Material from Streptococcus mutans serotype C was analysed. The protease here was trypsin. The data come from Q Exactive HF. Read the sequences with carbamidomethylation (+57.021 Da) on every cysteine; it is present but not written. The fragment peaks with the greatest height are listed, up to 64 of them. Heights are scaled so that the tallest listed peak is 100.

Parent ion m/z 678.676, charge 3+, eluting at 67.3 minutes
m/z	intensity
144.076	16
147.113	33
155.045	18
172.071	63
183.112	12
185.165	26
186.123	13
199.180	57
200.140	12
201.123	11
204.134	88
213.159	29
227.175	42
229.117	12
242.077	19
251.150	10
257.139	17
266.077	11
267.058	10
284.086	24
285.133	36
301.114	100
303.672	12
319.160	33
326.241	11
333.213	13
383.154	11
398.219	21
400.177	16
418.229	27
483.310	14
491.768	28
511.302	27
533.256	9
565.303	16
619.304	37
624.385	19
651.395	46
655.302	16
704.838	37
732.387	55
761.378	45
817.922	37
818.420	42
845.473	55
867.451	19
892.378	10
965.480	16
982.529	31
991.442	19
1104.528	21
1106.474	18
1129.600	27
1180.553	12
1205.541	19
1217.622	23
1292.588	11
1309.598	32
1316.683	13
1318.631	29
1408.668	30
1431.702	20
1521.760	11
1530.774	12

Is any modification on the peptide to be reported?
No, none to report.

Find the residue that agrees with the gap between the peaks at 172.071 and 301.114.
Peak-to-peak difference 129.043; matches glutamate (E), residue mass 129.043.

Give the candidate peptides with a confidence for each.
NGEVLLVENTRFEDVDGK (confidence 0.99)

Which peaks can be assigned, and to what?
a2	144.076
y1	147.113
b2-NH3	155.045
b2	172.071
int(VL-CO)	185.165
y2-H2O	186.123
int(LL-CO)	199.180
int(EV-CO)	201.123
y2	204.134
int(VL)	213.159
int(LL)	227.175
int(EV)	229.117
b3-NH3	284.086
b3	301.114
y3	319.160
int(VLL)	326.241
b4-NH3	383.154
y4	418.229
y5	533.256
y11++	655.302
y12++	704.838
y13++	761.378
y14++	817.922
y14++ M+1	818.420
y15++	867.451
y10	1180.553
y11	1309.598
y12	1408.668
y13	1521.760